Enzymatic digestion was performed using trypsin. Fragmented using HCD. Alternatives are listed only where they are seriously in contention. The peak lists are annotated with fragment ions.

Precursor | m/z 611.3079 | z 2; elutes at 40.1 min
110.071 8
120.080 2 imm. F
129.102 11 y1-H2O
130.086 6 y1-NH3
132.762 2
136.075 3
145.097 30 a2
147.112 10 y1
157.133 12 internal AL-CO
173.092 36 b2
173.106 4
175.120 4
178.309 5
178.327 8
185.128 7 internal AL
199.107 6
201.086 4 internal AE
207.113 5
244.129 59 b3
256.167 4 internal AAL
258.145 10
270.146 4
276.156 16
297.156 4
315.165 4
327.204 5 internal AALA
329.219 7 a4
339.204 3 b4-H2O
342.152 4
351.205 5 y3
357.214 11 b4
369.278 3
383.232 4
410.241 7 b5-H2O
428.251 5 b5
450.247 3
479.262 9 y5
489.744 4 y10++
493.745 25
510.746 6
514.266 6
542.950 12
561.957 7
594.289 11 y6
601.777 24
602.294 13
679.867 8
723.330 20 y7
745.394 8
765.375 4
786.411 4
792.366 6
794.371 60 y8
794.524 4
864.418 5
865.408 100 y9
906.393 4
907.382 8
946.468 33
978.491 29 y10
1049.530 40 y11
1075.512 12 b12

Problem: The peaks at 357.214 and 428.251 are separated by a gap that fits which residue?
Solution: A residue mass of 71.037, that of alanine (A), matches the observed gap of 71.037.

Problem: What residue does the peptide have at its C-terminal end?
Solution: Lysine (K).

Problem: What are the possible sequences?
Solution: TAALAAEN[Deamidated]GAGFK
P(correct): 99%

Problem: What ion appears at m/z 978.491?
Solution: Peak at m/z 978.491, assigned y10: the last 10 residues (LAAENGAGFK), charge 1+.

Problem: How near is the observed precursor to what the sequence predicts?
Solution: Theoretical m/z 611.3091; mass error -2.0 ppm.

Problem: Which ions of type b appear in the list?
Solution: b2, b3, b4, b5 and b12.

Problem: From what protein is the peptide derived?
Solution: Succinate semialdehyde dehydrogenase (AAT19DRAFT_16836, A0A2T0A4G9, Rhodotorula toruloides), residues 225 to 237 (not unique: other genes encoding it, 2).